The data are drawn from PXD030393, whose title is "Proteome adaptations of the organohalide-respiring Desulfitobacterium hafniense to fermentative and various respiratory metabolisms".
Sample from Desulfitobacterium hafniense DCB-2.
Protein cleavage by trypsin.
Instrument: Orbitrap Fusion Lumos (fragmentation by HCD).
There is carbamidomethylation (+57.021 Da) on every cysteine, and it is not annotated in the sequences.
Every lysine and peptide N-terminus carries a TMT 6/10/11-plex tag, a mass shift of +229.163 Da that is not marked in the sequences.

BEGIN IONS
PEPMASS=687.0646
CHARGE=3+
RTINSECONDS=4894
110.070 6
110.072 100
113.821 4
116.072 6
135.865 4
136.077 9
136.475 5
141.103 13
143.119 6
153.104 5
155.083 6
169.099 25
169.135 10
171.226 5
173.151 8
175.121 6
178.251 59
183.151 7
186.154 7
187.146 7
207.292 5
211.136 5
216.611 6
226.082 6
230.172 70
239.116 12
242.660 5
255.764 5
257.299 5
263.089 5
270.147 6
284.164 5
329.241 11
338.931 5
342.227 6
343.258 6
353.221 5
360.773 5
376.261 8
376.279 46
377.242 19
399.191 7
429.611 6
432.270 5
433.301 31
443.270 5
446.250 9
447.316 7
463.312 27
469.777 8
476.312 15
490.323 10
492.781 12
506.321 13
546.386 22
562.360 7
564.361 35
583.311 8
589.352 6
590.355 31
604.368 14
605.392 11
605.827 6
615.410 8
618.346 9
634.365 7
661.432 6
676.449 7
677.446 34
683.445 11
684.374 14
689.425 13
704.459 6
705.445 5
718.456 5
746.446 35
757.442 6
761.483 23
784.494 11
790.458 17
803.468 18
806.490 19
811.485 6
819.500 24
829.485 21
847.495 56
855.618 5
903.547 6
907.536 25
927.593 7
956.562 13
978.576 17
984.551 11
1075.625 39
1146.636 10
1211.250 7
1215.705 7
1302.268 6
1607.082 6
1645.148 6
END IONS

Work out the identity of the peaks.
ion	m/z
Imm-H	110.072
tag ion	230.172
b6	847.495
y1	376.279
y8	1075.625
b5	746.446
y3	564.361
y4	677.446
b3	590.355
y2	463.312
internal PA	169.099
y6	907.536
a6	819.500
b6-H2O	829.485
y5	806.490
b1	377.242
y7	978.576
b2	476.312
b4	689.425
a7	956.562
internal PA-CO	141.103
b7^2	492.781
internal TH	239.116
b7	984.551
b10-H2O^2	618.346
internal PATE	399.191
a3	562.360
a4	661.432
internal PAT	270.147
a5	718.456

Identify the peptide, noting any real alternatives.
  FVNVGTHPATELTSK, secure, 99%

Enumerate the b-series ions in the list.
b1, b2, b3, b4, b5, b6 and b7.

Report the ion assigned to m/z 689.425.
The ion at m/z 689.425 is b4, corresponding to the first 4 residues (FVNV), charge 1+.

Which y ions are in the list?
y1, y2, y3, y4, y5, y6, y7 and y8.